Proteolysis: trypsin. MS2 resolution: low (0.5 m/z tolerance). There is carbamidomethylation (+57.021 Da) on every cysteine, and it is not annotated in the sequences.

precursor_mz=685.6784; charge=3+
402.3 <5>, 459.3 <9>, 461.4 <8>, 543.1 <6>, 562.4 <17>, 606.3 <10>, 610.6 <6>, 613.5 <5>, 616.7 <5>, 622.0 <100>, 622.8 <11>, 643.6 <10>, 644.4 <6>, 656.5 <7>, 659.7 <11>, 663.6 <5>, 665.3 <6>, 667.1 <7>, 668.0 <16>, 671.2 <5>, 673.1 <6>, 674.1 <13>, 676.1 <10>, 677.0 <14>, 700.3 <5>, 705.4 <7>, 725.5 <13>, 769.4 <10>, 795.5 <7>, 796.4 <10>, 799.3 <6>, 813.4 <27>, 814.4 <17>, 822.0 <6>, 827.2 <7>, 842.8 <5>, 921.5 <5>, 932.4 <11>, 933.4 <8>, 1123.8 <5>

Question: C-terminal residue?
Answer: Lysine (K)

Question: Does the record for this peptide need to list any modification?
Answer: No, none.

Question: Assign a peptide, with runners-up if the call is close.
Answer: QLGQSEGIPNVYYFGPSAK
Chance of being right: 0.99

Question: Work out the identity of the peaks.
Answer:
ion	m/z
y4	402.3
y5	459.3
b11 2+	562.4
y6	606.3
y11 2+	622.0
b7	700.3
b13 2+	725.5
y7	769.4
b8-H2O	795.5
b8-NH3	796.4
b8	813.4
b8 M+1	814.4
y8	932.4
y8 M+1	933.4

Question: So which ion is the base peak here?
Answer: m/z 622.0 is assigned as y11 2+, that is, the last 11 residues (PNVYYFGPSAK), charge 2+.